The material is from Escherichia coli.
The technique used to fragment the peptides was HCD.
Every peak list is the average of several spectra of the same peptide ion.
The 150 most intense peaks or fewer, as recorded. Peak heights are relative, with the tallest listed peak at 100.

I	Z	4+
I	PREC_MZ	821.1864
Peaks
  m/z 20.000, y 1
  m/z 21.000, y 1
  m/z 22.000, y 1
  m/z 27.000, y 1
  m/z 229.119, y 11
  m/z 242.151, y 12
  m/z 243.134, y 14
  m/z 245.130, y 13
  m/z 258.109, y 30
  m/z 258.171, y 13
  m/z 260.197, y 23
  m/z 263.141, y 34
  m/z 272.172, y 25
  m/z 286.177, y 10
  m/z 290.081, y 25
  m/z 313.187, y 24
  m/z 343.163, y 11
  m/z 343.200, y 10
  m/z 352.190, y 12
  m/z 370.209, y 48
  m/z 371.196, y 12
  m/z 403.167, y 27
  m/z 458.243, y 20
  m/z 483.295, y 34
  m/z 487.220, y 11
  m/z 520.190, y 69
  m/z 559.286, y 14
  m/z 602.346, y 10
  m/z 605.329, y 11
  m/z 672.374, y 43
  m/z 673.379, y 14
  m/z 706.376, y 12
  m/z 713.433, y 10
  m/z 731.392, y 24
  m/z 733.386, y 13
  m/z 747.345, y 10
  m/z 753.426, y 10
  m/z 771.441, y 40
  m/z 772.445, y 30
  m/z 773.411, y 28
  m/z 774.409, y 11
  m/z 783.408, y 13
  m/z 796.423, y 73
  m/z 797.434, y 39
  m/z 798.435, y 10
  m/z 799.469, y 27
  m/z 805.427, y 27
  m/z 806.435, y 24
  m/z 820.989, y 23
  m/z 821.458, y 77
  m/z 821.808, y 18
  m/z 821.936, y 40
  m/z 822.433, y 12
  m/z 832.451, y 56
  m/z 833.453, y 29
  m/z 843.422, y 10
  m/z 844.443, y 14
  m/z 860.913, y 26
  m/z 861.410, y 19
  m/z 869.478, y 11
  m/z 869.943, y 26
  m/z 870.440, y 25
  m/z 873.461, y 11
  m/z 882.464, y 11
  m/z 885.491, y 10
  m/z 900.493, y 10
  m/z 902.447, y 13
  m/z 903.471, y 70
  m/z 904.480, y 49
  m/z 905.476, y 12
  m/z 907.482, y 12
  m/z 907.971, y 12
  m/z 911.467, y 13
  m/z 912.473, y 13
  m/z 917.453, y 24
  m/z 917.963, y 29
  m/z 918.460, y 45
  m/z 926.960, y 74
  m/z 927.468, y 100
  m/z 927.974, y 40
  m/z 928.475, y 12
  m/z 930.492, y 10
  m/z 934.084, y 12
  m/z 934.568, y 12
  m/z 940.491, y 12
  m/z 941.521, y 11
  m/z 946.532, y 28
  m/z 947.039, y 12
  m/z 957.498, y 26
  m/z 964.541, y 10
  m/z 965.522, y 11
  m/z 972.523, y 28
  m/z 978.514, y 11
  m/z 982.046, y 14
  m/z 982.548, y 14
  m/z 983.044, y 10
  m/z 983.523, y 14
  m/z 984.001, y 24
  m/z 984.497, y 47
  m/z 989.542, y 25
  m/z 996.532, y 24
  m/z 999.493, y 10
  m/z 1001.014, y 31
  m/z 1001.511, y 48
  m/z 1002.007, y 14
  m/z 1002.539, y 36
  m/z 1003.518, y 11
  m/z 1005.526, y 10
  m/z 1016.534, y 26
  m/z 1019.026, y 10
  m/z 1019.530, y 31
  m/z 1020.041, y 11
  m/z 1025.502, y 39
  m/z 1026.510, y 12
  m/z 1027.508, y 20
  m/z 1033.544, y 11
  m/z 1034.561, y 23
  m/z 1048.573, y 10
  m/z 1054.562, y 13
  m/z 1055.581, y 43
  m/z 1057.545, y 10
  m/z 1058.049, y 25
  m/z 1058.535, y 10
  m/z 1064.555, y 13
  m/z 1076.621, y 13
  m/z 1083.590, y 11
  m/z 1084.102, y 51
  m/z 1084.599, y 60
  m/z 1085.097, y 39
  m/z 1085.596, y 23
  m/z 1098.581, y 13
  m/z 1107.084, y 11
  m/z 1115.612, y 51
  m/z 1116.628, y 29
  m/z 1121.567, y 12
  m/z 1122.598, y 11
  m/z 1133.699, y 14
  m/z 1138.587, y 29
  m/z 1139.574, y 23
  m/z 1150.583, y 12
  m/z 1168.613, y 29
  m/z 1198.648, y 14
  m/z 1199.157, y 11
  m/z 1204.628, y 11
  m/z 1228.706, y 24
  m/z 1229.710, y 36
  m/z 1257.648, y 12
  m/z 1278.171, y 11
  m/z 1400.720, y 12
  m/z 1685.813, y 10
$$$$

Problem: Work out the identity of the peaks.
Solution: {"260.197": "y2", "602.346": "y5", "731.392": "y6", "832.451": "y7", "903.471": "y8", "1002.539": "y9", "1115.612": "y10", "1228.706": "y11", "946.532": "y17^2", "982.046": "y18^2", "1055.581": "y19^2", "1084.102": "y20^2", "1278.171": "y23^2", "313.187": "b3", "370.209": "b4", "483.295": "b5", "1027.508": "b19^2", "885.491": "y8-H2O", "1098.581": "y10-NH3", "352.190": "b4-H2O", "984.497": "b9-H2O", "1019.026": "b19-NH3^2", "343.163": "int DNL", "520.190": "int PFC[Carbamidomethyl]D", "833.453": "y7 isotope", "904.480": "y8 isotope", "905.476": "y8 2nd isotope", "947.039": "y17^2 isotope", "982.548": "y18^2 isotope", "983.044": "y18^2 2nd isotope", "1084.599": "y20^2 isotope", "1085.097": "y20^2 2nd isotope", "1085.596": "y20^2 3rd isotope", "1116.628": "y10 isotope"}

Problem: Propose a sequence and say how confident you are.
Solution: NVVGLPFC[Carbamidomethyl]DIGFAVQGEHLIIVATEDNLLK
Match confidence: 0.99

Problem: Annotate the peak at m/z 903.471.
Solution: The peak at m/z 903.471 belongs to y8, i.e. the last 8 residues (ATEDNLLK), charge 1+.